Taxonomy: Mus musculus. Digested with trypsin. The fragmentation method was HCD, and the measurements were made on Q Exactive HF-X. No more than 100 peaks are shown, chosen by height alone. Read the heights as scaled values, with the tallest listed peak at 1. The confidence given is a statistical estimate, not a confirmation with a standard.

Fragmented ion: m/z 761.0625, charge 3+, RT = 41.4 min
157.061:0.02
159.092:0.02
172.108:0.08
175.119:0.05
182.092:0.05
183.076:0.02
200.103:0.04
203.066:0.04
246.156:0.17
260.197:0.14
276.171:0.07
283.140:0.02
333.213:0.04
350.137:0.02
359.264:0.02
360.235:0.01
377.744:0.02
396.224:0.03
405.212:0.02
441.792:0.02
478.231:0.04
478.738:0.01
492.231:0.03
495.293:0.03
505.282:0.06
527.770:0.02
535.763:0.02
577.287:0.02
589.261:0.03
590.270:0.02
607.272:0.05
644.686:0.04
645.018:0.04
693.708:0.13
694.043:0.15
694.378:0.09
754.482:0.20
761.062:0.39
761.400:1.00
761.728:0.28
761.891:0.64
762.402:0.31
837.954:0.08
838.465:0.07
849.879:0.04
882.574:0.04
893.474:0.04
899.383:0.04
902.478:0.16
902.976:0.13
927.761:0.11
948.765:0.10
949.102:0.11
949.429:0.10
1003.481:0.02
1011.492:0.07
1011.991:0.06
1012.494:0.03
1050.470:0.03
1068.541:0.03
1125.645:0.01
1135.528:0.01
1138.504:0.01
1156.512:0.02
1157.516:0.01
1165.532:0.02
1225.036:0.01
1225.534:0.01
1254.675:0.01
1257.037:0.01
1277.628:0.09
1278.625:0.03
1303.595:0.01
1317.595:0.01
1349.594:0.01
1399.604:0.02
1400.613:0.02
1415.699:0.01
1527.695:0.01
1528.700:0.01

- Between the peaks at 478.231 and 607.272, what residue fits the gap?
  Gap of 129.041 observed, consistent with residue mass 129.043 for glutamate (E).

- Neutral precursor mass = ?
  The m/z less the proton mass (1.00728), all multiplied by 3, is 2280.166 Da.

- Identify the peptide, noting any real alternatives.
  SDFKEYEKEQDKPANLVLK (prob. 0.99)

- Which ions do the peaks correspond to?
  b2 203.066
y2 260.197
internal FK 276.171
internal PAN 283.140
b3 350.137
y3 359.264
y7++ 377.744
internal PANL 396.224
internal FKE 405.212
y8++ 441.792
b4 478.231
internal PANLV 495.293
b5-H2O 589.261
b5-H2O isotope 590.270
b5 607.272
y16+++ 644.686
y16+++ isotope 645.018
y17+++ 693.708
y17+++ isotope 694.043
y17+++ 2nd isotope 694.378
y7 754.482
prec+++ 761.062
prec+++ isotope 761.400
prec+++ 2nd isotope 761.728
y14++ 837.954
y8 882.574
y15-H2O++ 893.474
b7 899.383
y15++ 902.478
y15++ isotope 902.976
b17++ 1011.492
b17++ isotope 1011.991
b17++ 2nd isotope 1012.494
y10 1125.645
b9-H2O 1138.504
b9 1156.512
b9 isotope 1157.516
b11 1399.604
b11 isotope 1400.613
b12 1527.695
b12 isotope 1528.700